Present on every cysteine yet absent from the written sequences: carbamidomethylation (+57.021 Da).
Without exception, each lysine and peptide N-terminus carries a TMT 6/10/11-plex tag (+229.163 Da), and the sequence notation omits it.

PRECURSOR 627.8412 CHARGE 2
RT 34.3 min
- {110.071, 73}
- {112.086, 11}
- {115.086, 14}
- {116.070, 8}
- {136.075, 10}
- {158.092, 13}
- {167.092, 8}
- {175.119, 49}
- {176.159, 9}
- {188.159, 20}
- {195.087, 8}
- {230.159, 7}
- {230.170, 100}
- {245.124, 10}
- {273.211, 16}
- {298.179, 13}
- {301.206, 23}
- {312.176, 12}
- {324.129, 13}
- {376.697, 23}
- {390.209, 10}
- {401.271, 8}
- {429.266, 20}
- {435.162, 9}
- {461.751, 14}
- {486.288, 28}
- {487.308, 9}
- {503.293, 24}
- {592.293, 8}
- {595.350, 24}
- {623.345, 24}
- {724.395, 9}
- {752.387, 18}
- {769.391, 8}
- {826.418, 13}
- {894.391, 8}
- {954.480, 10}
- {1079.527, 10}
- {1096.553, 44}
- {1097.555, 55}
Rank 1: AQGHELGASR
How sure: near certain, 99%
PTMs: only the fixed ones; Precursor mass error: -0.1 ppm; Share of listed intensity explained: 70%; Backbone bonds with an ion: 8 of 9; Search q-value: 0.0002; Protein's organism: Homo sapiens; Observed mass: 1253.668 Da; Stretches of unproven order: A8-S9
Peak annotations: 110.07: Imm-H, 112.09: Imm-R-NH3, 158.09: y1-NH3+, 167.09: int(GH-CO), 175.12: y1+, 195.09: int(GH), 230.17: intact tag, 245.12: y2-NH3+, 273.21: a1+, 301.21: b1+, 324.13: int(GHE), 376.70: b5++, 390.21: y4+, 401.27: a2+, 429.27: b2+, 461.75: b7++, 486.29: b3+, 503.29: y5+, 595.35: a4+, 623.35: b4+, 724.40: a5+, 752.39: b5+, 769.39: y7+, 826.42: y8+, 954.48: y9+

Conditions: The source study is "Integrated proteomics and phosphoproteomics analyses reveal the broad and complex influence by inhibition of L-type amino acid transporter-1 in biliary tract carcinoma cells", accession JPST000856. Sample from Homo sapiens. The sample: strain: KKU-100; material: biliary tract cancer cells; extract: whole proteome. Digestion of the proteins employed trypsin. Mass spectrometer: Q Exactive.